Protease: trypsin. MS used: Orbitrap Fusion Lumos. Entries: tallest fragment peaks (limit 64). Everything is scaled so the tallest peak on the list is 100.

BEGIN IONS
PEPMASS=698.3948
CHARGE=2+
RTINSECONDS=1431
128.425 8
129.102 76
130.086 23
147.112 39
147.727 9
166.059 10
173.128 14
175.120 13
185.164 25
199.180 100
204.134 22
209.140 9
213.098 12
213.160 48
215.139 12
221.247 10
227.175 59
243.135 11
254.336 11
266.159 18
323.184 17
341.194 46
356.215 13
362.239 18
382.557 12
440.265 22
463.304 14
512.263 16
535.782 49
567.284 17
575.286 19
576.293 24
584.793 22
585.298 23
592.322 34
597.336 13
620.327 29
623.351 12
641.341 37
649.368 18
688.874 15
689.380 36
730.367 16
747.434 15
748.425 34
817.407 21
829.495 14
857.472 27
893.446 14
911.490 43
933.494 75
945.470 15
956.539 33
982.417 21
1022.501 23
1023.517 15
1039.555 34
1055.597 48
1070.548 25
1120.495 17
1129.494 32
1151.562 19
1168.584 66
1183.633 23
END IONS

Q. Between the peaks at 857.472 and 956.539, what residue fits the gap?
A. A difference of 99.067 is observed; it matches valine (V), residue mass 99.068.

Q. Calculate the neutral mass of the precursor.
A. 1394.775 Da. Working: subtract the proton mass 1.00728 from the m/z, then multiply by 2.

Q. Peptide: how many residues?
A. Peptide length = 13 residues.

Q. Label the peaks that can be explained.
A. 147.112 -> y1, 204.134 -> y2, 341.194 -> y3, 440.265 -> y4, 747.434 -> y7, 933.494 -> y9, 1070.548 -> y10, 535.782 -> y10^2, 1183.633 -> y11, 592.322 -> y11^2, 213.160 -> b2, 463.304 -> b4, 649.368 -> b6, 857.472 -> b8, 956.539 -> b9, 1055.597 -> b10, 129.102 -> y1-18, 130.086 -> y1-17, 323.184 -> y3-18, 185.164 -> a2, 689.380 -> precursor-18^2

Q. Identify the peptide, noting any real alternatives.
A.
#1 VILHGEHAVVHGK - near certain